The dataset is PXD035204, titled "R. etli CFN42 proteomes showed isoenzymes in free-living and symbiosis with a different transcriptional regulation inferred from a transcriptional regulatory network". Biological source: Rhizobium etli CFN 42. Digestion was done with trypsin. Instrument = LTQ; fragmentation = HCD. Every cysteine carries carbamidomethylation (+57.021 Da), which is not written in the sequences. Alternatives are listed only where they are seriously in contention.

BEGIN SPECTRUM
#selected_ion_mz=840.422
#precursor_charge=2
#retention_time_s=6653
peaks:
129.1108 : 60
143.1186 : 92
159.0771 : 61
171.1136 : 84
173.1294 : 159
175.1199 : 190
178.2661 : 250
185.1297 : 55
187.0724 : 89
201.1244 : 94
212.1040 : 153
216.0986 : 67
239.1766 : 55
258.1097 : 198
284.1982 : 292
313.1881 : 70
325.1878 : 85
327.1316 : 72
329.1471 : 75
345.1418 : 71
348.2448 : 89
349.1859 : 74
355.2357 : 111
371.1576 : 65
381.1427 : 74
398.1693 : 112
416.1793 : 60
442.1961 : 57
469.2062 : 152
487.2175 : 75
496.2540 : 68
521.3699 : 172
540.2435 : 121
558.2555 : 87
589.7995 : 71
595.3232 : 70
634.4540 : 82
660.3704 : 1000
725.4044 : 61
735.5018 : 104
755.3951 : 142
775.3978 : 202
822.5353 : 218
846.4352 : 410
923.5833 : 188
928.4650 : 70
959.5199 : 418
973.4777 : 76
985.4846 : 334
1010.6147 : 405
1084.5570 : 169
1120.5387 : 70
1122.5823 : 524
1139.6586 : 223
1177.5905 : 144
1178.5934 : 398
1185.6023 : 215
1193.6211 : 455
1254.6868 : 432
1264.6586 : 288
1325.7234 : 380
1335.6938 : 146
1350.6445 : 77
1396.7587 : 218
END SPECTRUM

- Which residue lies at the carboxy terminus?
  Arginine (R).

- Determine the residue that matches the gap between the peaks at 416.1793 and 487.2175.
  Between the peaks lies a gap of 71.0382, matching alanine (A), for which the residue mass is 71.0371.

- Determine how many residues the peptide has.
  Residues: 17.

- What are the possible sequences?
  SAGEAAAYLADPTLSSR
Confidence: 0.99

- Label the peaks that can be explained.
  660.37 = y6 | 1122.58 = y10 | 1193.62 = y11 | 959.52 = y9 | 846.44 = y8 | 1264.66 = y12 | 775.40 = y7 | 258.11 = internal AGE | 175.12 = y1 | 173.13 = internal LS-CO | 469.21 = b6-H2O | 1335.69 = y13 | 540.24 = b7-H2O | 398.17 = b5-H2O | 201.12 = internal LS | 187.07 = internal GE | 558.26 = b7 | 329.15 = internal AGEA | 487.22 = b6 | 349.19 = y3 | 327.13 = b4-H2O | 345.14 = b4 | 216.10 = b3 | 159.08 = b2 | 416.18 = b5 | 185.13 = internal LA

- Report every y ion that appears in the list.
  y1, y3, y6, y7, y8, y9, y10, y11, y12 and y13.